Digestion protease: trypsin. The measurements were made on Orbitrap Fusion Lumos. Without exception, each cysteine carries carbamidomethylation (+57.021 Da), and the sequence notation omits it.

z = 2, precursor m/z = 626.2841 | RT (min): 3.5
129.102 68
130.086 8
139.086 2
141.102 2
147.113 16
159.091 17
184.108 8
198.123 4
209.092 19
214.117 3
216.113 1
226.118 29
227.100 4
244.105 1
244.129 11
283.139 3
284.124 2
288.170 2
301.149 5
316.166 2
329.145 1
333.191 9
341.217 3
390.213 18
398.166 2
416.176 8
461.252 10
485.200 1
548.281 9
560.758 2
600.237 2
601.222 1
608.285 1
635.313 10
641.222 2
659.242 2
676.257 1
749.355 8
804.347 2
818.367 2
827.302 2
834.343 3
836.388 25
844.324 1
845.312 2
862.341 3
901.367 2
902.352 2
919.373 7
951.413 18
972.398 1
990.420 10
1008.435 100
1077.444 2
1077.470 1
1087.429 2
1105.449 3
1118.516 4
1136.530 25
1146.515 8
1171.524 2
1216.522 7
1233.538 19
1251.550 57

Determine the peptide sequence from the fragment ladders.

Since the precursor at m/z 626.2841 has charge 2+, its neutral mass is 1250.554 Da.

y series from the C-terminal end, starting value H2O + H+ (19.018):
y1 147.113: +128.095 = K
y2 333.191: +186.078 = W
y3 390.213: +57.022 = G
y4 461.252: +71.039 = A
y5 548.281: +87.029 = S
y6 635.313: +87.032 = S
y7 749.355: +114.042 = N
y8 836.388: +87.033 = S
y9 951.413: +115.025 = D
y10 1008.435: +57.022 = G
y11 1136.530: +128.095 = K
From the last y ion to the intact peptide (MH+): 115.03 = D

b fragments, read from the N-terminus, starting with one proton (1.007):
b2 244.129: +243.122 = possibly D + K, or R + S (order not shown)
b3 301.149: +57.020 = G
b4 416.176: +115.027 = D
b 919.373: +503.197 = residues left unassigned
b 1105.449: +186.076 = W
Mass difference, last b ion to MH+ minus H2O: 128.10 = K

The assignment is DKGDSNSSAGWK, and calculation gives its mass as 1250.553 Da.

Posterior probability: 0.99
Assigned peaks: y10 1008.435 | y1-H2O 129.102 | precursor 1251.550 | b2-H2O 226.118 | y11 1136.530 | y8 836.388 | y9 951.413 | y3 390.213 | imm(W) 159.091 | y1 147.113 | b2 244.129 | y6 635.313 | y10-H2O 990.420 | y4 461.252 | y5 548.281 | y2 333.191 | b4 416.176 | y1-NH3 130.086 | y7 749.355 | b10 919.373 | b3 301.149 | b2-NH3 227.100 | y11-H2O 1118.516 | b11 1105.449 | b3-H2O 283.139 | b10-H2O 901.367 | b10-NH3 902.352 | y2-NH3 316.166 | b3-NH3 284.124 | b4-H2O 398.166 | GW-CO internal 216.113 | b5-H2O 485.200 | GW internal 244.105